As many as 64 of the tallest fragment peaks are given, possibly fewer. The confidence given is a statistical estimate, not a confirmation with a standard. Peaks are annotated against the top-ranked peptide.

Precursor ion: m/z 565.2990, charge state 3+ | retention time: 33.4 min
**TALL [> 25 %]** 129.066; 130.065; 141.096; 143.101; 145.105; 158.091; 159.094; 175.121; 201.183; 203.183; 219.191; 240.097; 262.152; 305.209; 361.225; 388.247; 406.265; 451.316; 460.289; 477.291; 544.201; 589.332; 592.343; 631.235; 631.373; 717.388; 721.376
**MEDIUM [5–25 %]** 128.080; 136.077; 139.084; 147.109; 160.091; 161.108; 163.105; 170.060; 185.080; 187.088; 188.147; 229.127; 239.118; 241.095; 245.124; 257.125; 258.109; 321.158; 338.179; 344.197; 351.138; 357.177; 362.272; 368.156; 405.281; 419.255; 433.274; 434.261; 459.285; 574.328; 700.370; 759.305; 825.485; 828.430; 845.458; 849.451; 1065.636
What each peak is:
| m/z | ion |
|---|---|
| 175.121 | y(1) +R |
| 262.152 | y(2) +S |
| 361.225 | y(3) +V |
| 460.289 | y(4) +V |
| 589.332 | y(5) +E |
| 717.388 | y(6) +Q |
| 845.458 | y(7) +Q |
| 406.265 | b(1) +(+304.21)-T |
| 592.343 | b(2) +W |
| 721.376 | b(3) +E |
| 849.451 | b(4) +Q |
| 158.091 | y(1)-NH3 |
| 245.124 | y(2)-NH3 |
| 344.197 | y(3)-NH3 |
| 700.370 | y(6)-NH3 |
| 828.430 | y(7)-NH3 |
| 574.328 | b(2)-H2O |
| 357.177 | internal QEV |
| 159.094 | immonium W |
Call: (+304.21)-TWEQQQEVVSR
Confidence: 99%
Competing matches: nothing close
Mods: an iTRAQ 8-plex tag on the N-terminus
Calculated monoisotopic mass: 1692.8738 Da
Mass error: +0.8 ppm
Cleavages seen: 10 of 10
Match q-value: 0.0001
Protein: Drebrin-like protein (DBNL, Q9UJU6)
Residues: 236-246
Observed mass: 1692.875 Da
Order taken from the database: none

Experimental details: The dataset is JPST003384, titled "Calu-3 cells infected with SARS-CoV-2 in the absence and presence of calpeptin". Sampled organism(s): Homo sapiens. Sample details: strain: Calu-3; material: cells. Protease: trypsin. Data were collected on TripleTOF 5600.